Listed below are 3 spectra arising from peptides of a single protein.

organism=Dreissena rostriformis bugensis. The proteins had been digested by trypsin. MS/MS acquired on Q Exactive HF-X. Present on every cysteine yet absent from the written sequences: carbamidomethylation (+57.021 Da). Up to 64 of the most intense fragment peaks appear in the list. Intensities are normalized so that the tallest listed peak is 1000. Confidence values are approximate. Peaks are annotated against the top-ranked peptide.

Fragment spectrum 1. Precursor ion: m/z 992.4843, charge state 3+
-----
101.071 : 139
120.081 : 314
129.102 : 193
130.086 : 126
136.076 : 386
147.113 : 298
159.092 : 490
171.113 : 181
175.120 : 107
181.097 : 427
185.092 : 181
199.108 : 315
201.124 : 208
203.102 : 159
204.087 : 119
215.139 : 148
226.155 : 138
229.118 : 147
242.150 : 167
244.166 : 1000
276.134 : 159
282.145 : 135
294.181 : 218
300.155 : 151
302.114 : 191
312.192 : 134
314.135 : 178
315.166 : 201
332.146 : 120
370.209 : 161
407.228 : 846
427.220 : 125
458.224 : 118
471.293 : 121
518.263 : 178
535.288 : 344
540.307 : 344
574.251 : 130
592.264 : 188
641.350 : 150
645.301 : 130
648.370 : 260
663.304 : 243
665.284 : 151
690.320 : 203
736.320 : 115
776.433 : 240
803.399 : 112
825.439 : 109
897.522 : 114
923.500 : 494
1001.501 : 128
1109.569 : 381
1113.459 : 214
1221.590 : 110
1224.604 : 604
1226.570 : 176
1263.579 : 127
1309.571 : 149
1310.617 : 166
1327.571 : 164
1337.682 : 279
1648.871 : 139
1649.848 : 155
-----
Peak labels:
- y1 +K, 147.113
- y2 +P, 244.166
- y3 +Y, 407.228
- y4 +Q, 535.288
- y5 +I, 648.370
- y6 +Q, 776.433
- y7 +F, 923.500
- y8 +W, 1109.569
- y9 +D, 1224.604
- y10 +L, 1337.682
- y13 +PTI, 1648.871
- b2 +TT, 203.102
- b3 +E, 332.146
- b5 +LM[+15.9949], 592.264
- b6 +A, 663.304
- b12, 1327.571
- y1-H2O, 129.102
- y1-NH3, 130.086
- y2-H2O, 226.155
- y4-NH3, 518.263
- b2-H2O, 185.092
- b3-H2O, 314.135
- b4-H2O, 427.220
- b5-H2O, 574.251
- b12-CH4SO, 1263.579
- b12-H2O, 1309.571
- int(TP-CO), 171.113
- int(TP-H2O), 181.097
- int(TP), 199.108
- int(DI-CO), 201.124
- int(IT), 215.139
- int(DI), 229.118
- int(QI), 242.150
- int(FQ), 276.134
- int(TPT-H2O), 282.145
- int(ITP-H2O), 294.181
- int(TPT), 300.155
- int(DW), 302.114
- int(ITP), 312.192
- int(QIQ), 370.209
- immonium Q, 101.071
- immonium F, 120.081
- immonium Y, 136.076
- immonium W, 159.092
Suggested sequence: TTELM[+15.9949]ASTM[+15.9949]DITPTILDWFQIQYPK
Match confidence: confident
Other possibilities: none close

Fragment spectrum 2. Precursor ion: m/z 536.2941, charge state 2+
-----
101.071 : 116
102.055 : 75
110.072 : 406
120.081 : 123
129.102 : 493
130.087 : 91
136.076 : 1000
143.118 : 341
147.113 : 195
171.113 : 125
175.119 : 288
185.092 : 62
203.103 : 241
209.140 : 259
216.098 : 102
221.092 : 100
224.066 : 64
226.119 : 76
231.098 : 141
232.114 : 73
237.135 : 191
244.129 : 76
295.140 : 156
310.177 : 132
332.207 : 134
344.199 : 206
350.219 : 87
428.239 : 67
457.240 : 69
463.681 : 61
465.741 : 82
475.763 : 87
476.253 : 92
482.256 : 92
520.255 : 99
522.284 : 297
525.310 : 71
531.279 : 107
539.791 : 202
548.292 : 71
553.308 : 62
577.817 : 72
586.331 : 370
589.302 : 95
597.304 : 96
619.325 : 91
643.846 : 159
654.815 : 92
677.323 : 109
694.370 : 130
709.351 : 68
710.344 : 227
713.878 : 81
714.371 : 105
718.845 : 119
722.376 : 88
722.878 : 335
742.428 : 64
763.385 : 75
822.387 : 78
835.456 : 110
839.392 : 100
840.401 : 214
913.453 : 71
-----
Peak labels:
- y1 +K, 147.113
- y2 +Y, 310.177
- y6, 722.376
- y7 +L, 835.456
- b2 +HV, 237.135
- b3 +L, 350.219
- y1-H2O, 129.102
- y1-NH3, 130.087
- b3-H2O, 332.207
- a2, 209.140
- immonium H, 110.072
- immonium Y, 136.076
Suggested sequence: HVLPDTVYK
Match confidence: confident
Other possibilities: none close

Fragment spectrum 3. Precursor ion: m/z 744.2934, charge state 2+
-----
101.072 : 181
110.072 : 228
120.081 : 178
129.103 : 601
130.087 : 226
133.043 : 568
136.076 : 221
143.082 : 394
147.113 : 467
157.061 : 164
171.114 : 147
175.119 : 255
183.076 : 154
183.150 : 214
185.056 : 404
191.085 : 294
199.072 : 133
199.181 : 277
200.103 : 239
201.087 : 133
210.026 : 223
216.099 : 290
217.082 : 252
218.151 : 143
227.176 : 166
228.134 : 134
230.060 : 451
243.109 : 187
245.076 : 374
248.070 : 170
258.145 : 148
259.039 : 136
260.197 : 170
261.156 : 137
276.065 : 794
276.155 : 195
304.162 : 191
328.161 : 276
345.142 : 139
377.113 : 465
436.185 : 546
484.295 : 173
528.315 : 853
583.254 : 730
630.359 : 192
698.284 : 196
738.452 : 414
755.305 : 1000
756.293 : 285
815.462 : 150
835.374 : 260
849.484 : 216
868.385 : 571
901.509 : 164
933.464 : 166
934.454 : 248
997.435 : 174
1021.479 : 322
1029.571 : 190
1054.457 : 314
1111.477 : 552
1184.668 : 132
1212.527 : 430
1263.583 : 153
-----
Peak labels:
- y1 +K, 147.113
- y2 +E, 276.155
- y3 +C, 436.185
- y4 +F, 583.254
- y5 +D, 698.284
- y6 +G, 755.305
- y7 +L, 868.385
- y8 +E, 997.435
- y9 +G, 1054.457
- y10 +G, 1111.477
- y11 +T, 1212.527
- b2 +CD, 276.065
- b3 +T, 377.113
- y1-H2O, 129.103
- y1-NH3, 130.087
- y2-H2O, 258.145
- a1, 133.043
- a2, 248.070
- int(LG), 171.114
- int(DT-H2O), 199.072
- int(TGG), 216.099
- int(DT), 217.082
- int(TGGE), 345.142
- immonium F, 120.081
Suggested sequence: CDTGGELGDFCEK
Match confidence: confident
Other possibilities: none close

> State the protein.
Sulfatase N-terminal domain-containing protein (DPMN_099972, A0A9D4LFW4, Dreissena polymorpha).

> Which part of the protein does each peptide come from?
HVLPDTVYK (125-133), CDTGGELGDFCEK (185-197), TTELMASTMDITPTILDWFQIQYPK (310-334).

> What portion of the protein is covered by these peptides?
They cover 47 of 509 residues (9%).